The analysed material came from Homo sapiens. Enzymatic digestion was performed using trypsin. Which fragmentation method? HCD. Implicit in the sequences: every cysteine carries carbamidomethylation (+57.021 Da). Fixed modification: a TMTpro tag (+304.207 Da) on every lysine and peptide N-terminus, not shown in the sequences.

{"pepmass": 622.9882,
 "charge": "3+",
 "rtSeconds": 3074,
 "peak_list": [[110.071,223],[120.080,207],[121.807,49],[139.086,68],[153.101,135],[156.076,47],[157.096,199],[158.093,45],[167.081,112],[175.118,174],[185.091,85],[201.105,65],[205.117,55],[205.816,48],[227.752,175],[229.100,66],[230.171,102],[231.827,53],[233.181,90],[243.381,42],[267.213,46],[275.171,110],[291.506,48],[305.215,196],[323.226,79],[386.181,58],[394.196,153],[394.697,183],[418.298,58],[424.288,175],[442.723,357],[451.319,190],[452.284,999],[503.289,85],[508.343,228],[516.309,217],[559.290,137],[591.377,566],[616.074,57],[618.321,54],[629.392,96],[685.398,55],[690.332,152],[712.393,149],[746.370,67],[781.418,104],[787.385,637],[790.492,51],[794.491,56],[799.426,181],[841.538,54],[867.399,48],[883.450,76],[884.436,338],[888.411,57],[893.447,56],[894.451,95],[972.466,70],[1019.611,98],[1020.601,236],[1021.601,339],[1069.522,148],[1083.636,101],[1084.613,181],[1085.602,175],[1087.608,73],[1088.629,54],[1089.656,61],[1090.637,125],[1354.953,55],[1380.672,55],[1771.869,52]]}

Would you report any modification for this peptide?
No, there is none to report.

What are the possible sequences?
{"FPYSPSPPMANGAAR": 0.99}

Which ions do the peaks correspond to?
120.08 imm. F; 158.09 y1-NH3; 175.12 y1; 305.22 cleaved tag; 394.20 y8++; 424.29 a1; 442.72 y9++; 452.28 b1; 559.29 y6; 690.33 y7; 712.39 b3; 781.42 b4-H2O; 787.39 y8; 799.43 b4; 884.44 y9

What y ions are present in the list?
y1, y6, y7, y8 and y9.

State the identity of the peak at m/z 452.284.
The peak at m/z 452.284 is the ion b1, which here means the first residue (F), charge 1+.

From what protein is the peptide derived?
Transcription factor GATA-6 (GATA6, Q92908), residues 263 to 277.

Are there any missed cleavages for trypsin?
No site was missed.